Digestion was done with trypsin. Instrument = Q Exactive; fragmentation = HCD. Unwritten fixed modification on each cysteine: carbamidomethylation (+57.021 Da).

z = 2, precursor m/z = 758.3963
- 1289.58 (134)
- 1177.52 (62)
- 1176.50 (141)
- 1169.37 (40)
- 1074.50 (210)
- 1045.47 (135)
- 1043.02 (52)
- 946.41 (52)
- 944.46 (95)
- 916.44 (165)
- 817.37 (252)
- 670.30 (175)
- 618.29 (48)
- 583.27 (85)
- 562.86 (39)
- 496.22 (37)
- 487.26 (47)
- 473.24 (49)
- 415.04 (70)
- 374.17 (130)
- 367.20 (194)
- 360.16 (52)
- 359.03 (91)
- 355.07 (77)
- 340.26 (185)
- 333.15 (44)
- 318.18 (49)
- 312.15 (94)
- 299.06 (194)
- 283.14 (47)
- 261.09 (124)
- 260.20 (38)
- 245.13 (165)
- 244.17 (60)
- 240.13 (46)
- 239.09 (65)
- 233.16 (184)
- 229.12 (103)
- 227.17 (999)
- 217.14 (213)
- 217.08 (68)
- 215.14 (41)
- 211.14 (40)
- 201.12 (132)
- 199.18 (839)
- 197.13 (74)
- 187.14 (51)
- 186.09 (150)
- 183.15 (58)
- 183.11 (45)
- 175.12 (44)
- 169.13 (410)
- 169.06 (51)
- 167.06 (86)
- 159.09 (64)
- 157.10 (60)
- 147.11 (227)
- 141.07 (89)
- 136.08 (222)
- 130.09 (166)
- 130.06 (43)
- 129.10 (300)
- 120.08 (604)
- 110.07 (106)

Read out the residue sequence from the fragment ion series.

Precursor m/z 758.3963, charge 2+, neutral mass 1514.778 Da.

The y series goes from the C-terminus, and its starting value is water plus a proton (19.018):
y1 147.11: +128.09 = K
y3 367.20: +220.09 = a gap (could be G + Y, in either order)
y5 583.27: +216.07 = a gap (could be D + T, or E + S, in either order)
y6 670.30: +87.03 = S
y7 817.37: +147.07 = F
y8 916.44: +99.07 = V
y9 1045.47: +129.03 = E
From the end of the y ladder to the whole peptide (MH+): 470.32 = a gap, not read here

b fragments, read from the N-terminus, starting with one proton (1.007):
b2 227.17: +226.16 = perhaps L/I + L/I
b3 340.26: +113.09 = L/I

Given the precursor mass, the b ion at 340.26 and the y ion at 1045.47 break bonds that are 131.06 apart: M

Reading, N- to C-terminus: [226.16]LMEVFS[216.07][220.09]K (unresolved stretches are given as masses). L stands for leucine or isoleucine, which have the same mass.

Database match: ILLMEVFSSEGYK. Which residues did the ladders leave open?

The gap of 226.16 is IL, calculated 226.168.
The gap of 216.07 is SE, calculated 216.075.
The gap of 220.09 is GY, calculated 220.085.
Calculated mass 1514.769 Da; observed 1514.778 Da.

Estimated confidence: secure
Ion assignments: 120.08 imm. F; 129.10 y1-H2O; 130.09 y1-NH3; 136.08 imm. Y; 147.11 y1; 199.18 a2; 201.12 int(EV-CO); 217.08 int(SE); 217.14 int(LM-CO); 227.17 b2; 229.12 int(EV); 245.13 int(LM); 261.09 int(ME); 340.26 b3; 360.16 int(MEV); 367.20 y3; 374.17 int(LME); 473.24 int(LMEV); 487.26 int(LLME); 583.27 y5; 670.30 y6; 817.37 y7; 916.44 y8; 1045.47 y9